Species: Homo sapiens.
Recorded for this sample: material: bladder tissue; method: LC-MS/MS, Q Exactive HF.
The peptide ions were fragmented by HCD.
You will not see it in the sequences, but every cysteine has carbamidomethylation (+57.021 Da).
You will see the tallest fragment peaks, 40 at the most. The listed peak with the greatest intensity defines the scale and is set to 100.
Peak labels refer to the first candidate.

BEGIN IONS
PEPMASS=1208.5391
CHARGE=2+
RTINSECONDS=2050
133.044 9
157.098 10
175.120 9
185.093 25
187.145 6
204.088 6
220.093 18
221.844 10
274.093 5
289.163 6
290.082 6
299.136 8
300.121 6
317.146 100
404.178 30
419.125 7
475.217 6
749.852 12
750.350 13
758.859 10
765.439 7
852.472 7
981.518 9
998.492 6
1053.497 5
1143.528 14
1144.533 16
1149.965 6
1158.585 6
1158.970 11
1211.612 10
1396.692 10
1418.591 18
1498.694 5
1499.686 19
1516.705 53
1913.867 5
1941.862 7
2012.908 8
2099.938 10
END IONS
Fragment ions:
| m/z | ion |
|---|---|
| 220.093 | y2 +SN |
| 317.146 | y3 +P |
| 404.178 | y4 +S |
| 475.217 | y5 +A |
| 998.492 | y10 |
| 1211.612 | y12 +GR |
| 1396.692 | y14 +GQ |
| 1418.591 | b12 |
| 1941.862 | b17 |
| 2012.908 | b18 +A |
| 2099.938 | b19 +S |
| 299.136 | y3-H2O |
| 300.121 | y3-NH3 |
| 187.145 | a2 |
| 1913.867 | a17 |
| 157.098 | SP-CO internal |
| 185.093 | SP internal |
| 290.082 | CE internal |
| 419.125 | CEE internal |
| 133.044 | imm C(cam) |
Call: TLCEEEEEGQGRPQQAVASPSN - 0.90
Modified residues: only the fixed ones | Chemical formula: C96H154N30O41S | Precursor mass error: +1.2 ppm | Explained intensity: 57% | From protein: EH domain-binding protein 1-like protein 1 (EHBP1L1, Q8N3D4) | Observed mass: 2415.064 Da | Order not shown by the fragments: T1-E8, G9-Q10, G11-R12, P13-V17, S21-N22